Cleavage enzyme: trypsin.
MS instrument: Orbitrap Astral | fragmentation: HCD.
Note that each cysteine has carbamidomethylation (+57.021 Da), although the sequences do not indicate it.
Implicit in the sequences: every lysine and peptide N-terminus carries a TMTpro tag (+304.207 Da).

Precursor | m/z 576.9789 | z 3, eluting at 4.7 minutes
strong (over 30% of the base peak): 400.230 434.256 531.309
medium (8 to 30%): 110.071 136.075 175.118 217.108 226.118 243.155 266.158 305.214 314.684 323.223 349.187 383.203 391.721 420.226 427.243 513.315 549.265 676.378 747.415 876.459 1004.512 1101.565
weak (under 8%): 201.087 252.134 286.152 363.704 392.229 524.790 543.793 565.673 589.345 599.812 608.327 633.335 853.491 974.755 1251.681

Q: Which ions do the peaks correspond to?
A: 434.256 -> b1 | 531.309 -> b2 | 400.230 -> y3 | 1101.565 -> y10 | 383.203 -> y3-NH3 | 747.415 -> y6 | 513.315 -> y4 | 676.378 -> y5 | 175.118 -> y1 | 549.265 -> PPPGAE internal | 136.075 -> Y immonium | 1004.512 -> y9 | 876.459 -> y7 | 305.214 -> cleaved tag | 226.118 -> PQ internal | 349.187 -> PPPG internal | 420.226 -> PPPGA internal | 252.134 -> PPG internal | 286.152 -> y2-NH3 | 599.812 -> y11^2 | 201.087 -> AE internal

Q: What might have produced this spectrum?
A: EPPPGAEAYIPQR - 99%

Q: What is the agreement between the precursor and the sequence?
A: The calculated value is m/z 576.9795, and the resulting error is -1.1 ppm.

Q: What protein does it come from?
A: Phospholipid-transporting ATPase IH (ATP11A, P98196), residues 32 to 44.